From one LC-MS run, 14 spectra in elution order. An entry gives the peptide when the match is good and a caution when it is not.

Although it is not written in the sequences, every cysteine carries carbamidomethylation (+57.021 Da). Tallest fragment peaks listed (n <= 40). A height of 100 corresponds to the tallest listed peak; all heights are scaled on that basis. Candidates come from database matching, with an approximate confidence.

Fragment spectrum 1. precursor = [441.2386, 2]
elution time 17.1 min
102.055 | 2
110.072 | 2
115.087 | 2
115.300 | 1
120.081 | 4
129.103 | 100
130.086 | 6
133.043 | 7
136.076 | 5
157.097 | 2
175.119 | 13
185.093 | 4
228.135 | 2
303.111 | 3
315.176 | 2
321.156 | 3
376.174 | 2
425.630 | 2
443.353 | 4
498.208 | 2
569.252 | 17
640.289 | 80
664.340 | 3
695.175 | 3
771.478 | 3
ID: LKAACYR, 0.80
Fragment matches:
102.055 | 2 ?
110.072 | 2 ?
115.087 | 2 ?
115.300 | 1 ?
120.081 | 4 ?
129.103 | 100 ?
130.086 | 6 ?
133.043 | 7 immonium C(cam)
136.076 | 5 immonium Y
157.097 | 2 ?
175.119 | 13 y1
185.093 | 4 ?
228.135 | 2 ?
303.111 | 3 AAC internal
315.176 | 2 ?
321.156 | 3 y2-NH3
376.174 | 2 ?
425.630 | 2 ?
443.353 | 4 ?
498.208 | 2 y3
569.252 | 17 y4
640.289 | 80 y5
664.340 | 3 ?
695.175 | 3 ?
771.478 | 3 ?

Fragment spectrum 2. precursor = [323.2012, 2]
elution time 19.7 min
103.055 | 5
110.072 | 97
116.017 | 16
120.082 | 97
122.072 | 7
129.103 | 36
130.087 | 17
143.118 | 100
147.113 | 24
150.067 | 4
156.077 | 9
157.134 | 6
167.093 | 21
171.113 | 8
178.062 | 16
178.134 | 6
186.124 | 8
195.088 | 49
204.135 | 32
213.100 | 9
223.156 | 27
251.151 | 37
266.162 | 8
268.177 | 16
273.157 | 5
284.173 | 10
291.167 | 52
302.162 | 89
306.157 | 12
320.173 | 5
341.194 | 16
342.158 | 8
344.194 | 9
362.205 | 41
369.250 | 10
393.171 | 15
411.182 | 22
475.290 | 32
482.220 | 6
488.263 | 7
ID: GIIASGK, 0.90
Fragment matches:
103.055 | 5 ?
110.072 | 97 ?
116.017 | 16 ?
120.082 | 97 ?
122.072 | 7 ?
129.103 | 36 y1-H2O
130.087 | 17 y1-NH3
143.118 | 100 a2
147.113 | 24 y1
150.067 | 4 ?
156.077 | 9 ?
157.134 | 6 ?
167.093 | 21 ?
171.113 | 8 b2
178.062 | 16 ?
178.134 | 6 ?
186.124 | 8 y2-H2O
195.088 | 49 ?
204.135 | 32 y2
213.100 | 9 ?
223.156 | 27 ?
251.151 | 37 ?
266.162 | 8 ?
268.177 | 16 ?
273.157 | 5 y3-H2O
284.173 | 10 ?
291.167 | 52 y3
302.162 | 89 ?
306.157 | 12 ?
320.173 | 5 ?
341.194 | 16 ?
342.158 | 8 ?
344.194 | 9 y4-H2O
362.205 | 41 y4
369.250 | 10 ?
393.171 | 15 ?
411.182 | 22 ?
475.290 | 32 y5
482.220 | 6 ?
488.263 | 7 ?
Further peaks fit a co-eluting peptide: HLCAFGHK/3 at m/z 323.83, with b2 251.15, y2 284.17, y3 341.19, b3 411.18, b4 482.22, y4 488.26

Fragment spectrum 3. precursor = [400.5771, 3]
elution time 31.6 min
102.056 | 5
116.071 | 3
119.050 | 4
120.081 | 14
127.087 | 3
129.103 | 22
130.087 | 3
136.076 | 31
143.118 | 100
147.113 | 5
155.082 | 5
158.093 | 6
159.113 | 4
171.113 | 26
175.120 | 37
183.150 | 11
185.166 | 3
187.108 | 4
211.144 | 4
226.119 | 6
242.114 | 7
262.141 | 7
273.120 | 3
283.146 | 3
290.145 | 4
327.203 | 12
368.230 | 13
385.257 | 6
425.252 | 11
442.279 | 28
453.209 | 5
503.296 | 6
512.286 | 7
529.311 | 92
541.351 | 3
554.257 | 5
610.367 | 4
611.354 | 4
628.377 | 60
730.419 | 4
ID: LLDKNIGATVR, 0.60
Fragment matches:
102.056 | 5 ?
116.071 | 3 ?
119.050 | 4 ?
120.081 | 14 ?
127.087 | 3 ?
129.103 | 22 ?
130.087 | 3 ?
136.076 | 31 ?
143.118 | 100 ?
147.113 | 5 ?
155.082 | 5 ?
158.093 | 6 y1-NH3
159.113 | 4 ?
171.113 | 26 ?
175.120 | 37 y1
183.150 | 11 ?
185.166 | 3 ?
187.108 | 4 ?
211.144 | 4 ?
226.119 | 6 ?
242.114 | 7 ?
262.141 | 7 ?
273.120 | 3 ?
283.146 | 3 ?
290.145 | 4 ?
327.203 | 12 ?
368.230 | 13 ?
385.257 | 6 ?
425.252 | 11 ?
442.279 | 28 ?
453.209 | 5 ?
503.296 | 6 y5
512.286 | 7 ?
529.311 | 92 ?
541.351 | 3 ?
554.257 | 5 ?
610.367 | 4 ?
611.354 | 4 ?
628.377 | 60 ?
730.419 | 4 y7
Further peaks fit a co-eluting peptide: GIVSGPIR/2 at m/z 399.75, with b2 171.11, y3 385.26, y4 442.28, y5 529.31, y6 628.38

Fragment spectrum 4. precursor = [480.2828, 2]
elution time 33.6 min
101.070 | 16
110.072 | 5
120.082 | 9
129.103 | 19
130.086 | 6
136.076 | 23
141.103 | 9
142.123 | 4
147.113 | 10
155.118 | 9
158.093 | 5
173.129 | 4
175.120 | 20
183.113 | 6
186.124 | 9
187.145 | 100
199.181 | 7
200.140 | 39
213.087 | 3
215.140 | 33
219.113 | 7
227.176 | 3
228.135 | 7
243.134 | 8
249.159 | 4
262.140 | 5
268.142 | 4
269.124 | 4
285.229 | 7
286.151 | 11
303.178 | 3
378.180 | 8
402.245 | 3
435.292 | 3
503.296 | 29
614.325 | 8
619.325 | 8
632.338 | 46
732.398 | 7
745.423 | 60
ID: TLIETVQR, 0.95
Fragment matches:
101.070 | 16 immonium Q
110.072 | 5 ?
120.082 | 9 ?
129.103 | 19 ?
130.086 | 6 ?
136.076 | 23 ?
141.103 | 9 ?
142.123 | 4 ?
147.113 | 10 ?
155.118 | 9 ?
158.093 | 5 y1-NH3
173.129 | 4 ?
175.120 | 20 y1
183.113 | 6 ?
186.124 | 9 ?
187.145 | 100 a2
199.181 | 7 LI-CO internal
200.140 | 39 VQ-CO internal
213.087 | 3 ?
215.140 | 33 b2
219.113 | 7 ?
227.176 | 3 LI internal
228.135 | 7 VQ internal
243.134 | 8 IE internal
249.159 | 4 ?
262.140 | 5 ?
268.142 | 4 ?
269.124 | 4 ?
285.229 | 7 ?
286.151 | 11 y2-NH3
303.178 | 3 y2
378.180 | 8 ?
402.245 | 3 y3
435.292 | 3 ?
503.296 | 29 y4
614.325 | 8 y5-H2O
619.325 | 8 ?
632.338 | 46 y5
732.398 | 7 ?
745.423 | 60 y6

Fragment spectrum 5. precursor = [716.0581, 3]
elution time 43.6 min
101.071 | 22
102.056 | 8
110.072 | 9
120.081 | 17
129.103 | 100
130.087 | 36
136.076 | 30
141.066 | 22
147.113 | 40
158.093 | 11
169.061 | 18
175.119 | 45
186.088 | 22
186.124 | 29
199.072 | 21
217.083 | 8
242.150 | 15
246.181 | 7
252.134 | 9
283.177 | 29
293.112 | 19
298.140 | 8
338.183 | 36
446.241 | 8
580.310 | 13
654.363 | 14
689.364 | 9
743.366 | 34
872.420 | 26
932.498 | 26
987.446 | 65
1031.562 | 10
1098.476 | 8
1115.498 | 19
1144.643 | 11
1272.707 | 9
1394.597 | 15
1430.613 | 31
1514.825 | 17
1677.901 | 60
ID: unassigned
Several fragments fit a peptide of similar m/z: ANPGKYELQLVSRPAGMSVK/3 at m/z 715.72, with y1 147.11, b2 186.09, y2 246.18, y7 689.36, y9 932.50, y10 1031.56, y11 1144.64, y12 1272.71, y15 1677.90

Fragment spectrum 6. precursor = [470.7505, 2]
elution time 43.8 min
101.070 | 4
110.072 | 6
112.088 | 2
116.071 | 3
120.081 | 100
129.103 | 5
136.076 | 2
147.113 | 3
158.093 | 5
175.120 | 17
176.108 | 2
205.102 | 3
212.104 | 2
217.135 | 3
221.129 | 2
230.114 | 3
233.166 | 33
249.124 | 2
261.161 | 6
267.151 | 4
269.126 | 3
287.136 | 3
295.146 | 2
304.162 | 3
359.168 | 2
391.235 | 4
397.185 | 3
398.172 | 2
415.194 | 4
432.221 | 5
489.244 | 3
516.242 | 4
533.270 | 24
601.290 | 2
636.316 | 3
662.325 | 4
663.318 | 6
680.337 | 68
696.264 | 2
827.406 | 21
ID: LFFTQER, 0.98
Fragment matches:
101.070 | 4 immonium Q
110.072 | 6 ?
112.088 | 2 immonium R-NH3
116.071 | 3 ?
120.081 | 100 immonium F
129.103 | 5 ?
136.076 | 2 ?
147.113 | 3 ?
158.093 | 5 y1-NH3
175.120 | 17 y1
176.108 | 2 ?
205.102 | 3 ?
212.104 | 2 TQ-H2O internal
217.135 | 3 ?
221.129 | 2 FT-CO internal
230.114 | 3 TQ internal
233.166 | 33 a2
249.124 | 2 FT internal
261.161 | 6 b2
267.151 | 4 FF-CO internal
269.126 | 3 ?
287.136 | 3 y2-NH3
295.146 | 2 FF internal
304.162 | 3 y2
359.168 | 2 ?
391.235 | 4 ?
397.185 | 3 ?
398.172 | 2 ?
415.194 | 4 y3-NH3
432.221 | 5 y3
489.244 | 3 ?
516.242 | 4 y4-NH3
533.270 | 24 y4
601.290 | 2 ?
636.316 | 3 ?
662.325 | 4 y5-H2O
663.318 | 6 y5-NH3
680.337 | 68 y5
696.264 | 2 ?
827.406 | 21 y6

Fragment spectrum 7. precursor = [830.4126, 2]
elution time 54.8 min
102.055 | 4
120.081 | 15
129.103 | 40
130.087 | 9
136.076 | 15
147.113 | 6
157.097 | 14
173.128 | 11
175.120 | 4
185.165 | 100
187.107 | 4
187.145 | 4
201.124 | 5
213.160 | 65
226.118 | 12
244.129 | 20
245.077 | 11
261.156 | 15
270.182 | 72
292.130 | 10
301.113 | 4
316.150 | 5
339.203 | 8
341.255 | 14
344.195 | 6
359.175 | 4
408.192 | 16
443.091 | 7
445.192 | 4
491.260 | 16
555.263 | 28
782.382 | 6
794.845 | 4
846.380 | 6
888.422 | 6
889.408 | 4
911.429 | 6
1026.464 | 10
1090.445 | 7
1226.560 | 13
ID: no peptide assigned
Several fragments fit a peptide of similar m/z: IVGVSLDEYQFM[+15.9949]NK/2 at m/z 829.91, with y1 147.11, b2 213.16, y2 261.16, b3 270.18, y3 408.19, y4 555.26, y6 846.38, y8 1090.45

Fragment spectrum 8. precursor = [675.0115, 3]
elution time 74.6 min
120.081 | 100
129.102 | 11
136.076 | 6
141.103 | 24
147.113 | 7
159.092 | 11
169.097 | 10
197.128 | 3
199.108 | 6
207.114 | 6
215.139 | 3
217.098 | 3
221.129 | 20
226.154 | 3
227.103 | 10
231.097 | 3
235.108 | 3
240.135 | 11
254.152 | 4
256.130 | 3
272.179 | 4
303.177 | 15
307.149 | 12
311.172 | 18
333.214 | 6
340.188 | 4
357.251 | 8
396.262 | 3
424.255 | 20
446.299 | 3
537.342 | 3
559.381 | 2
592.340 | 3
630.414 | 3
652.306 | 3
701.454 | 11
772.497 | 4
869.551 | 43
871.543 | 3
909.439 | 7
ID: TFPEIAENIVKEFSDQR, 0.45
Fragment matches:
120.081 | 100 immonium F
129.102 | 11 ?
136.076 | 6 ?
141.103 | 24 ?
147.113 | 7 ?
159.092 | 11 ?
169.097 | 10 ?
197.128 | 3 ?
199.108 | 6 ?
207.114 | 6 ?
215.139 | 3 ?
217.098 | 3 ?
221.129 | 20 a2
226.154 | 3 ?
227.103 | 10 ?
231.097 | 3 ?
235.108 | 3 ?
240.135 | 11 ?
254.152 | 4 ?
256.130 | 3 ?
272.179 | 4 ?
303.177 | 15 y2
307.149 | 12 ?
311.172 | 18 ?
333.214 | 6 ?
340.188 | 4 PEI internal
357.251 | 8 ?
396.262 | 3 ?
424.255 | 20 ?
446.299 | 3 ?
537.342 | 3 ?
559.381 | 2 ?
592.340 | 3 ?
630.414 | 3 ?
652.306 | 3 y5
701.454 | 11 ?
772.497 | 4 ?
869.551 | 43 ?
871.543 | 3 ?
909.439 | 7 y7
Further peaks fit a co-eluting peptide: FSTEVGLTATFPAAALISVK/3 at m/z 675.04, with y1 147.11, b2 235.11, y3 333.21, y4 446.30, y5 559.38, y7 701.45, y8 772.50, y9 869.55

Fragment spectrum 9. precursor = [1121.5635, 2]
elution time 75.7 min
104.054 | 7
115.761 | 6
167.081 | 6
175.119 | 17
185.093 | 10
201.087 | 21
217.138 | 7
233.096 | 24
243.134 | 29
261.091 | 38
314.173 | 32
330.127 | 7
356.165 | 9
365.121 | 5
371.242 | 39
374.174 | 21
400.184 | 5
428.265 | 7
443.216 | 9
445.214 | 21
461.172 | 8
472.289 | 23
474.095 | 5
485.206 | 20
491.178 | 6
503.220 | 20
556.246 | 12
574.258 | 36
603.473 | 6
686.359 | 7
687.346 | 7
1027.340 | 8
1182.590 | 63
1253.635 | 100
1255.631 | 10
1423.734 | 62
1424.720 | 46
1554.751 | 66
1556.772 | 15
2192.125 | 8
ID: none found
Several fragments fit a peptide of similar m/z: EMIEAIMGIAGNYNYVTPVR/2 at m/z 1121.06, with y1 175.12, b2 261.09, y3 371.24, b3 374.17, y4 472.29, b4 503.22, b5 574.26, y10 1182.59, y11 1253.64, y13 1423.73

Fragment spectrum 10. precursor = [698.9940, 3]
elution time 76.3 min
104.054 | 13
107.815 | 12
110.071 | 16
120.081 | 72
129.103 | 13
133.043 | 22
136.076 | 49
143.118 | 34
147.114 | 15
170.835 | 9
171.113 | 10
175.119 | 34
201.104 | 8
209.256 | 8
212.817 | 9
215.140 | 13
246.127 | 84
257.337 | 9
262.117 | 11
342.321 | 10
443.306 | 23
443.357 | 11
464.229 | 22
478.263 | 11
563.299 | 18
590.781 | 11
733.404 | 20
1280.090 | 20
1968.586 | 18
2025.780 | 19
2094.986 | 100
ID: not identified

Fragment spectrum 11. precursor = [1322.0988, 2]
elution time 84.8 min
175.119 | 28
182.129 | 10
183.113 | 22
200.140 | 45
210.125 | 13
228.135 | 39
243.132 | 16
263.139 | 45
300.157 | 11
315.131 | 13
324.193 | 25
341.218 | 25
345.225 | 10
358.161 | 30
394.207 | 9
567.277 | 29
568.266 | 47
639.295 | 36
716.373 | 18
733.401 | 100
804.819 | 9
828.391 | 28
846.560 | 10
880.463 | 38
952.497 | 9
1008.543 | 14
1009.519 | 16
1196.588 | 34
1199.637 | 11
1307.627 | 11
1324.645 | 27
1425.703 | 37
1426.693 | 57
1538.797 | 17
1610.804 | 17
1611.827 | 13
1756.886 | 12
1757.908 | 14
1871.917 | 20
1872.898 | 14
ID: none found
Several fragments fit a peptide of similar m/z: QVLEDALDFALTQSTGAFPYGAGIR/2 at m/z 1320.67, with y1 175.12, b2 228.14, b3 341.22, y3 345.23, y7 733.40, y8 880.46, y14 1425.70, y15 1538.80, y18 1871.92

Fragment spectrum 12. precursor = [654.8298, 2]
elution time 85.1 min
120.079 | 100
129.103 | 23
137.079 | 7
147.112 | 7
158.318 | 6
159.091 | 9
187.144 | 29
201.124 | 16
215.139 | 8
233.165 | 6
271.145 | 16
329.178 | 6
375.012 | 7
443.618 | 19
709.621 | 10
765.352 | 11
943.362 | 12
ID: no reliable match

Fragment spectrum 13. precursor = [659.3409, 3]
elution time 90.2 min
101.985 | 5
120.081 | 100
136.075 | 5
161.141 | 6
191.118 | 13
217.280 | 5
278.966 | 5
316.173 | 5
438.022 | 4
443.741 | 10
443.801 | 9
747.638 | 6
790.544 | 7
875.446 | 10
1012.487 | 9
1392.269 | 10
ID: unassigned

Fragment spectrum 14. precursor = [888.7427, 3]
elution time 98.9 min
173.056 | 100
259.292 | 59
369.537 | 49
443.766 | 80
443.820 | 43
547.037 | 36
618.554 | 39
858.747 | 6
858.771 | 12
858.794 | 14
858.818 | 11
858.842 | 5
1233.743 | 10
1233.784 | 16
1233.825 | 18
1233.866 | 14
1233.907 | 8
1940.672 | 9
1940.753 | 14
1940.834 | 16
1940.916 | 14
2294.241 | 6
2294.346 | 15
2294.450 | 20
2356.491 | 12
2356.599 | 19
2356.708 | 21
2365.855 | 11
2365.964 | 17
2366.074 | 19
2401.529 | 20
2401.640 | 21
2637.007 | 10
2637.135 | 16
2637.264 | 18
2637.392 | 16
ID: none found

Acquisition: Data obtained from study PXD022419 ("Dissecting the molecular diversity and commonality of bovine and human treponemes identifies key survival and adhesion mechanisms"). Digestion protease: trypsin. The spectra were recorded on Q Exactive.